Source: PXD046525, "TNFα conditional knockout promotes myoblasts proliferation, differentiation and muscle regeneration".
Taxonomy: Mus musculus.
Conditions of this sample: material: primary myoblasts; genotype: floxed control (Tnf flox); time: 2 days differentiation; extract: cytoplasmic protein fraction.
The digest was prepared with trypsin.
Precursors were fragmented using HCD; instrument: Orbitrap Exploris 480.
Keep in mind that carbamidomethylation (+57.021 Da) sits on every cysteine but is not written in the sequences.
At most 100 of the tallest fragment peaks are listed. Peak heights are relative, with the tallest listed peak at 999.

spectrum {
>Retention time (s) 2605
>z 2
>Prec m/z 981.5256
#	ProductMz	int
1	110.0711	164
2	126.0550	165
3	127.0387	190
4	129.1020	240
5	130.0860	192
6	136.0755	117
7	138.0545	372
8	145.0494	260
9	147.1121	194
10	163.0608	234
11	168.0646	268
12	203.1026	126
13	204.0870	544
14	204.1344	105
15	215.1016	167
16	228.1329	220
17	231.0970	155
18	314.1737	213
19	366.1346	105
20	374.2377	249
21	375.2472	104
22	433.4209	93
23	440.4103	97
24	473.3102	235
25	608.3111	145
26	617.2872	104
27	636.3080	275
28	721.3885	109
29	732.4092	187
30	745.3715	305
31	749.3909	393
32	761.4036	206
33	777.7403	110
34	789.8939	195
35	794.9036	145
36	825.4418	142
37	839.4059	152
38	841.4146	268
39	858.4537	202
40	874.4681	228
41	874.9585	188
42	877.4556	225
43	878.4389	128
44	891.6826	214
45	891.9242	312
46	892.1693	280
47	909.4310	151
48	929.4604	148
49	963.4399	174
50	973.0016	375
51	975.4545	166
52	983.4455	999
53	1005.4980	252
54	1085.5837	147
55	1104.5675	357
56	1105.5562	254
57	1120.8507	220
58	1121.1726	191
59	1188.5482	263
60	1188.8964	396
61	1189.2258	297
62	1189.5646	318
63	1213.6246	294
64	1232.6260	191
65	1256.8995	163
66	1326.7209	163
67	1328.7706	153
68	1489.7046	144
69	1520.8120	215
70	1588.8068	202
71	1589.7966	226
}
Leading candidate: DVVQGHLQQVQQEVQVK (confidence 0.99)
Modifications: none; Molecular formula: C84H140N26O28; Theoretical neutral mass: 1961.0330 Da; Explained intensity: 37%; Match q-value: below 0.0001; Taxon: Mus musculus; Neutral mass: 1961.037 Da
Ions assigned: y1 = 147.1121, y3 = 374.2377, y4 = 473.3102, y7 = 858.4537, y9 = 1085.5837, y11 = 1326.7209, y12^2 = 732.4092, y13 = 1520.8120, y15^2 = 874.4681, b2 = 215.1016, b3 = 314.1737, b6 = 636.3080, b7 = 749.3909, b8 = 877.4556, b9 = 1005.4980, b10 = 1104.5675, b11 = 1232.6260, b13^2 = 745.3715, b14 = 1588.8068, b14^2 = 794.9036, y1-18 = 129.1020, y1-17 = 130.0860, b11-17^2 = 608.3111, p-17^2 = 973.0016, immonium H = 110.0711, b14+i = 1589.7966